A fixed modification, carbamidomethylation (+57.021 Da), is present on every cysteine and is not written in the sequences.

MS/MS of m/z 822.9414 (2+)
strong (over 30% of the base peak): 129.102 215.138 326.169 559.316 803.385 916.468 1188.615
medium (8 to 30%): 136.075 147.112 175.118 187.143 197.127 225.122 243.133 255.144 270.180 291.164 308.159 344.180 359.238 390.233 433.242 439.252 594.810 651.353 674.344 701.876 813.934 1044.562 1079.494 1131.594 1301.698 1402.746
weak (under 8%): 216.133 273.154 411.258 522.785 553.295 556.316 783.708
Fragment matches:
y1 +R	175.118
y3 +IA	359.238
y5 +AE	559.316
y6 +D	674.344
y7 +Q(+0.98)	803.385
y8 +L	916.468
y9 +K	1044.562
y9++	522.785
y10 +S	1131.594
y11 +G	1188.615
y11++	594.810
y12 +I	1301.698
y12++	651.353
y13 +T	1402.746
y13++	701.876
b2 +EL	243.133
b3 +T	344.180
b2-H2O	225.122
b3-H2O	326.169
b4-H2O	439.252
a2	215.138
prec-H2O++	813.934
SK internal	216.133
GSK-H2O internal	255.144
GSK internal	273.154
Suggested sequence: ELTIGSKLQ(+0.98)DAEIAR
Conf.: 99%
Chemical formula: C70H121N19O26 | Mass error: -2.9 ppm | Explained intensity: 79% | Bond coverage: 11 of 14 | Protein: Protein S100-A6 (S100A6, P06703) | Position in protein: 41-55 | Taxon: Homo sapiens | Precursor neutral mass: 1643.868 Da | Stretches of unproven order: E1-L2, A11-E12, I13-A14

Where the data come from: The sample originates from Homo sapiens. Recorded for this sample: clinical group: histologically normal; time: fetal; material: testis; extract: basic reversed-phase peptide fractionation; method: basic reversed-phase fractionation, LTQ Orbitrap Elite; fraction: 24. Digestion enzyme: trypsin. These are HCD spectra.